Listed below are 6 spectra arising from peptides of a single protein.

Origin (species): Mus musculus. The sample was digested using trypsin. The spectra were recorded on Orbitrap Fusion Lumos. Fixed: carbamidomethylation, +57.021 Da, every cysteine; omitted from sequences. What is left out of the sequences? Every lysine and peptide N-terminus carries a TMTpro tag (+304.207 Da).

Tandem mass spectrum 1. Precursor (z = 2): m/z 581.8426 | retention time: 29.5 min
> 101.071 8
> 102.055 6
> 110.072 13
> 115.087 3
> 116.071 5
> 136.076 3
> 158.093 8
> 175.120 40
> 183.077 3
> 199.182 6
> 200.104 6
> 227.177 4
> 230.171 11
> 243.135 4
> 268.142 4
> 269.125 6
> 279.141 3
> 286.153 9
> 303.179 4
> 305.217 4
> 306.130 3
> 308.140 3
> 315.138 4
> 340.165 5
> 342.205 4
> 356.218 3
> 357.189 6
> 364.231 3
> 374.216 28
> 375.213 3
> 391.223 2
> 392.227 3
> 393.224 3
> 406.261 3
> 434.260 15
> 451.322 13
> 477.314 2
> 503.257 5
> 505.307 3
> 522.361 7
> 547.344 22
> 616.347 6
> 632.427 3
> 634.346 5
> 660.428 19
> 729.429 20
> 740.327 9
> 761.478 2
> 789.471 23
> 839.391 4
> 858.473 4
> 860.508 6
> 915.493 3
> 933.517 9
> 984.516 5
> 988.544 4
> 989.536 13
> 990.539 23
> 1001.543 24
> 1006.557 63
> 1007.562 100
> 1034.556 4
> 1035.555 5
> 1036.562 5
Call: ELLEAQR - 99%
Ions assigned:
imm(Q) 101.071
imm(E) 102.055
y1-NH3 158.093
y1 175.120
y2-NH3 286.153
y2 303.179
intact tag 305.217
internal LLE 356.218
y3-NH3 357.189
y3 374.216
a1 406.261
b1 434.260
y4 503.257
b2 547.344
y5 616.347
a3 632.427
b3 660.428
y6 729.429
a4 761.478
b4 789.471
b5 860.508

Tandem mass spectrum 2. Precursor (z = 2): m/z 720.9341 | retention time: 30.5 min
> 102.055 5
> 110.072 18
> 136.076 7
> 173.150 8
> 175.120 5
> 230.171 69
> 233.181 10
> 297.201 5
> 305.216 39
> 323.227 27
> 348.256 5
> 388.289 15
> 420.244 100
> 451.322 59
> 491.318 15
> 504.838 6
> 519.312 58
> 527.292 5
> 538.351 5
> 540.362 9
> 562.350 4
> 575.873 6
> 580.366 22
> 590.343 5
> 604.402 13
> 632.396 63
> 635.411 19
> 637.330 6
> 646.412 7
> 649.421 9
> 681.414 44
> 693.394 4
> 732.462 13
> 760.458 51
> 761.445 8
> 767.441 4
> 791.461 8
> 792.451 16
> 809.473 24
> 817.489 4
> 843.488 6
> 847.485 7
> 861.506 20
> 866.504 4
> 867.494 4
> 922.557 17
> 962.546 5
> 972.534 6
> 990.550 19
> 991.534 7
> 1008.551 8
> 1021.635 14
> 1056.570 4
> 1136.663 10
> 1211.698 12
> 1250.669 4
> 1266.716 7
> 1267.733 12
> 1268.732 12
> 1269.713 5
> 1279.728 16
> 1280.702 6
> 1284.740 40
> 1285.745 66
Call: DVLQTEK - 99%
Ions assigned:
imm(E) 102.055
intact tag 305.216
b1 420.244
y1 451.322
a2 491.318
b2 519.312
y2-H2O 562.350
y2 580.366
a3 604.402
b3 632.396
y3 681.414
a4 732.462
b4 760.458
y4-H2O 791.461
y4-NH3 792.451
y4 809.473
b5-H2O 843.488
b5 861.506
y5 922.557
b6-H2O 972.534
b6 990.550
y6 1021.635

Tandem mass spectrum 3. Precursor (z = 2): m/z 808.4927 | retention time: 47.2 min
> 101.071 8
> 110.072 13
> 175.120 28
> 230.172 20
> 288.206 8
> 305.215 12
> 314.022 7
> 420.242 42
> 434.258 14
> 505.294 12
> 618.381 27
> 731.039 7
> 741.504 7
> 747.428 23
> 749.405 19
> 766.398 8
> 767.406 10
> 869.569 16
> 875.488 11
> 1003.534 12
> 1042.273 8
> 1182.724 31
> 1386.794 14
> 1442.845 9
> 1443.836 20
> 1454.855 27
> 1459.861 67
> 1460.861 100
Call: EALEQQILVLR - 99%
Ions assigned:
imm(Q) 101.071
y1 175.120
y2 288.206
intact tag 305.215
b1 434.258
b2 505.294
b3 618.381
y6 741.504
b4 747.428
y7 869.569
b5 875.488
b6 1003.534
y10 1182.724

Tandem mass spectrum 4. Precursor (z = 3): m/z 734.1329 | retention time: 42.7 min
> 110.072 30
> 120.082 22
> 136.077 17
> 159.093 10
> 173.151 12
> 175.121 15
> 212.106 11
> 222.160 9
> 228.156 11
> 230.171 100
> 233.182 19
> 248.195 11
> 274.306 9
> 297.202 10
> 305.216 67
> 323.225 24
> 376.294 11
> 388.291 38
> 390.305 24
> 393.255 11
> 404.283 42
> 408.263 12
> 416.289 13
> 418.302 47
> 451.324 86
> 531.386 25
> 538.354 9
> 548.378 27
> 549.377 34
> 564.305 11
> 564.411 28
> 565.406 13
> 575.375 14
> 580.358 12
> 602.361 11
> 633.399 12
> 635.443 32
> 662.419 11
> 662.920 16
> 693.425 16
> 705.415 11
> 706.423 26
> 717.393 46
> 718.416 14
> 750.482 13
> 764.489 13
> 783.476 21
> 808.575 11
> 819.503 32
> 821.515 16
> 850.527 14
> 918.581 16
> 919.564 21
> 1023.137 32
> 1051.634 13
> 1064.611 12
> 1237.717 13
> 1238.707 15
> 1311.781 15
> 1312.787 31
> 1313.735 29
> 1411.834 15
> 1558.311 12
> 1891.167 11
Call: LLKGESSLEALK - 99%
Ions assigned:
intact tag 305.216
a1 390.305
b1 418.302
y1 451.324
b2 531.386
y2 564.411
b5 2+ 575.375
y3 635.443
b7 2+ 662.419
b7 2+ M+1 662.920
y4 764.489
b9 2+ 783.476
y7 1051.634
y9 1237.717

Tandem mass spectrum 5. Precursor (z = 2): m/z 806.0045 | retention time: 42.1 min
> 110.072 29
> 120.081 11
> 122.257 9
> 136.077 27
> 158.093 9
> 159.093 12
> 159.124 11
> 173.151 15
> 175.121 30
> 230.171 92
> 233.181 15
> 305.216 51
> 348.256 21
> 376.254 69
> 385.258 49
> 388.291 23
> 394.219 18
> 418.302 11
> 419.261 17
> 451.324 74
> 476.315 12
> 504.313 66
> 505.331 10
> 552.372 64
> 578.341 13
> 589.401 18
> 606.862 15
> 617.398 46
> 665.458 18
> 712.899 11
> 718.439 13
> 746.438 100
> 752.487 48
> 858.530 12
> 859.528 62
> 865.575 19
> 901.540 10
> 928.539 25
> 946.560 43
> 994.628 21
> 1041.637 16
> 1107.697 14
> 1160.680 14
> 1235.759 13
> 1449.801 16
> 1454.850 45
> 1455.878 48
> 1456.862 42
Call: AQLELSLTK - 99%
Ions assigned:
intact tag 305.216
a1 348.256
b1 376.254
y1 451.324
a2 476.315
b2 504.313
y2 552.372
a3 589.401
b3 617.398
y3 665.458
b4 746.438
y4 752.487
b5 859.528
y5 865.575
b6-H2O 928.539
b6 946.560
y6 994.628
b7-H2O 1041.637
y7 1107.697
b8 1160.680
y8 1235.759

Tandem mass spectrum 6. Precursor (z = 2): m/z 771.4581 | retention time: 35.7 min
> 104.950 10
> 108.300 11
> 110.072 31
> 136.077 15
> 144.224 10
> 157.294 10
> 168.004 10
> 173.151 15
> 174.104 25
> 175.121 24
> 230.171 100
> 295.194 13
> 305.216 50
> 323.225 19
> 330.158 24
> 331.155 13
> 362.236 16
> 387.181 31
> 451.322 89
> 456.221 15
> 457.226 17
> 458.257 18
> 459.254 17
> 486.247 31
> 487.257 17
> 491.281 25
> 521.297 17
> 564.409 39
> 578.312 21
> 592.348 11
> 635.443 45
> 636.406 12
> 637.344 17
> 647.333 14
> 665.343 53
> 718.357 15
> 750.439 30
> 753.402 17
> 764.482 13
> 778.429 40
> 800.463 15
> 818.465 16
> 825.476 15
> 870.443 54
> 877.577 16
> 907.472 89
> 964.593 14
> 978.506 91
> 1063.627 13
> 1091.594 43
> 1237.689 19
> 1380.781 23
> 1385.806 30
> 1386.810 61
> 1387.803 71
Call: GESSLEALK - 99%
Ions assigned:
intact tag 305.216
b1 362.236
y1 451.322
b2 491.281
y2 564.409
b3 578.312
y3 635.443
b4-H2O 647.333
b4 665.343
a5 750.439
y4 764.482
b5 778.429
y5 877.577
b6 907.472
y6 964.593
b7 978.506
b8 1091.594

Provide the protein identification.
Rootletin (Crocc, Q8CJ40).